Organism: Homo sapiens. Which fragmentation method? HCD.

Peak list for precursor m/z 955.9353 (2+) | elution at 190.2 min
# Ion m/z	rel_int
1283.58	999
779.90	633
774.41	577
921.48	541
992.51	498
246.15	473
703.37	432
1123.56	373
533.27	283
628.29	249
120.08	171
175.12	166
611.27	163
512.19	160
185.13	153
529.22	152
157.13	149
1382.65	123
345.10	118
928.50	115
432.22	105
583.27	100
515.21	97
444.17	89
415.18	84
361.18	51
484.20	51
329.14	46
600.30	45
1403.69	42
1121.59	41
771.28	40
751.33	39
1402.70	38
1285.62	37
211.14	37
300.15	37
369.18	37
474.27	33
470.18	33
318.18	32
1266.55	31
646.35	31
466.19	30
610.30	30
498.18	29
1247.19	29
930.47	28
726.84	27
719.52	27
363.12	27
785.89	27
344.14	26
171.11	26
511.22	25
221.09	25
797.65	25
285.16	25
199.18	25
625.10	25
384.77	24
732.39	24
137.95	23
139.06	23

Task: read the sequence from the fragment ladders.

Precursor m/z 955.9353 at 2+ works out to 1909.856 Da neutral mass.

y series, read from the C-terminus, starting from water plus a proton (19.018):
y1 175.12: +156.10 = R
y2 246.15: +71.03 = A
y3 361.18: +115.03 = D
y4 432.22: +71.04 = A
y5 533.27: +101.05 = T
y6 646.35: +113.08 = L/I
y7 703.37: +57.02 = G
y8 774.41: +71.04 = A
y9 921.48: +147.07 = F
y10 992.51: +71.03 = A
y11 1123.56: +131.05 = M
y12 1283.58: +160.02 = C(+57.02)
y13 1382.65: +99.07 = V
From: last y ion; to: whole peptide (MH+); difference: 528.21 = an unassigned stretch

The b series goes from the N-terminus, and its starting value is a proton (1.007):
b2 185.13: +184.12 = perhaps A + L/I (order unknown)
b3 300.15: +115.02 = D
b4 415.18: +115.03 = D
b5 529.22: +114.04 = N
b6 628.29: +99.07 = V

Putting the steps together: [184.12]DDNVC(+57.02)MAFAGLTADAR. This is not a full sequence. Read L as L or I.

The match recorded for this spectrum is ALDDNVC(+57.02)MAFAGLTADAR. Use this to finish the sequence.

AL accounts for the 184.12 gap (calc. 184.121).
The peptide's calculated mass is 1909.866 Da.

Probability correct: 99%
Peak annotations:
- y1, 175.12
- y2, 246.15
- y3, 361.18
- y4, 432.22
- y5, 533.27
- y6, 646.35
- y7, 703.37
- y8, 774.41
- y9, 921.48
- y10, 992.51
- y11, 1123.56
- y12, 1283.58
- y13, 1382.65
- b2, 185.13
- b3, 300.15
- b4, 415.18
- b5, 529.22
- b6, 628.29
- y12-NH3, 1266.55
- b5-H2O, 511.22
- b5-NH3, 512.19
- b6-NH3, 611.27
- b7-NH3, 771.28
- a2, 157.13
- a6, 600.30
- int(GL), 171.11
- int(DNV), 329.14
- int(LDD), 344.14
- int(DDN), 345.10
- int(DDNV), 444.17
- imm F, 120.08